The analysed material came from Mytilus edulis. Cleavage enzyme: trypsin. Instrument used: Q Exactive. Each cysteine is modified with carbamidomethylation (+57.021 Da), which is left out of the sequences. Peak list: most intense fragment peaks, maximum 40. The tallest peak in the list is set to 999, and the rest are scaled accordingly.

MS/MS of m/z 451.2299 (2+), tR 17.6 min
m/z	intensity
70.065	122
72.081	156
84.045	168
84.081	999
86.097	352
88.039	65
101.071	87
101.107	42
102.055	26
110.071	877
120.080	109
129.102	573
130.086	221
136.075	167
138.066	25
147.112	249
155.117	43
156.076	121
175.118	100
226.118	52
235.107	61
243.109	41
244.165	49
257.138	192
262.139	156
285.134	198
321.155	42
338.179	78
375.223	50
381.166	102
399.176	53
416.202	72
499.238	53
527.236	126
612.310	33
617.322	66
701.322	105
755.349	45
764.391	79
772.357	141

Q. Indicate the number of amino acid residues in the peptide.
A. The peptide has 7 residues.

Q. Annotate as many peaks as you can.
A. y1 +K = 147.112 | y2 +D = 262.139 | y3 +L = 375.223 | y5 +NQ = 617.322 | y6 +F = 764.391 | b2 +HF = 285.134 | b3 +N = 399.176 | b4 +Q = 527.236 | b6 +LD = 755.349 | y1-H2O = 129.102 | y1-NH3 = 130.086 | b3-H2O = 381.166 | a2 = 257.138 | a4 = 499.238 | int NQ = 243.109 | immonium Q-NH3 = 84.045 | immonium K-NH3 = 84.081 | immonium L/I = 86.097 | immonium D = 88.039 | immonium Q = 101.071 | immonium K = 101.107 | immonium H = 110.071 | immonium F = 120.080

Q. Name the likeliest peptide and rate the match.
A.
- HFNQLDK | 0.99

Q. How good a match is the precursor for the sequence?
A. Compared with the calculated m/z (451.2300), the error amounts to -0.1 ppm.

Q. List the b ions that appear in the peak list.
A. b2, b3, b4 and b6.

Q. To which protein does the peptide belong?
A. Solute carrier family 12 member 9 (MEDL_60315, A0A8S3UWA3), residues 742 to 748.

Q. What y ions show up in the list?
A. y1, y2, y3, y5 and y6.